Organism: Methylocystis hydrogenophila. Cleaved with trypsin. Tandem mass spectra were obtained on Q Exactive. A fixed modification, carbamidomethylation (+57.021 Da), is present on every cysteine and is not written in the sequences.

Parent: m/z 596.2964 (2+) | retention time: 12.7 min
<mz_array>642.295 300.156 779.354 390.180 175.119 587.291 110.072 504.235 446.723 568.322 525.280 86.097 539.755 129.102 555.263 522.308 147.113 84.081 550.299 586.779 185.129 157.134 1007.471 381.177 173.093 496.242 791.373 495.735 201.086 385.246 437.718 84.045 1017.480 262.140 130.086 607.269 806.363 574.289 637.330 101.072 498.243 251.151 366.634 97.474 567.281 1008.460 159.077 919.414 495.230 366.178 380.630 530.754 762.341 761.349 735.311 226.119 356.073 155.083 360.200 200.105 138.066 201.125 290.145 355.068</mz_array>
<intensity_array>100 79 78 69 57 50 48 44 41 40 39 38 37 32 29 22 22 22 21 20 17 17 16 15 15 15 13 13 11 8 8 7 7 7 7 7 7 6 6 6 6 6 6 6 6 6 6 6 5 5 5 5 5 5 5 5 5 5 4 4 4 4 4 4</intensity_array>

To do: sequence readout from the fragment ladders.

Neutral mass 1190.578 Da (precursor m/z 596.2964, 2+).

y series, read from the C-terminus, starting from water plus a proton (19.018):
y1 175.119: +156.101 = R
y2 290.145: +115.026 = D
y4 498.243: +208.098 = a mass that would fit A + H
y5 555.263: +57.020 = G
y6 642.295: +87.032 = S
y7 779.354: +137.059 = H
y9 1007.471: +228.117 = a mass that would fit D + L/I, or E + V
From the last y ion up to MH+: 184.11 = a mass that would fit A + L/I

b series, N-terminal residue first, counted from a proton (1.007):
b2 185.129: +184.122 = a mass that would fit A + L/I
b3 300.156: +115.027 = D
b5 550.299: +250.143 = a mass that would fit H + L/I
b6 637.330: +87.031 = S
b 1017.480: +380.150 = an unassigned stretch
Subtracting water and the last b ion from MH+: 156.09 = R

Across the two ladders, b 300.156 to the complement of y 779.354: 113.08 = L/I

Together the steps give (184.122 Da)DLHSG(208.098 Da)DR, with each open stretch written as its mass. Any L could be I.

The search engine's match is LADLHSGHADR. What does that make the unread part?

184.122 Da is LA, whose residues add up to 184.121.
208.098 Da is HA, whose residues add up to 208.096.
Total: 1190.579 Da calculated, 1190.578 Da from the precursor.

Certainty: confident, 99%
Fragment ions:
| m/z | ion |
|---|---|
| 86.097 | imm. L/I |
| 110.072 | imm. H |
| 157.134 | a2 |
| 175.119 | y1 |
| 185.129 | b2 |
| 251.151 | int LH |
| 290.145 | y2 |
| 300.156 | b3 |
| 366.178 | int DLH |
| 381.177 | y7-H2O^2 |
| 390.180 | y7^2 |
| 437.718 | y8-H2O^2 |
| 446.723 | y8^2 |
| 495.230 | y9-H2O^2 |
| 498.243 | y4 |
| 504.235 | y9^2 |
| 530.754 | y10-H2O^2 |
| 539.755 | y10^2 |
| 550.299 | b5 |
| 555.263 | y5 |
| 587.291 | p-H2O^2 |
| 637.330 | b6 |
| 642.295 | y6 |
| 761.349 | y7-H2O |
| 779.354 | y7 |
| 1007.471 | y9 |
| 1017.480 | b10 |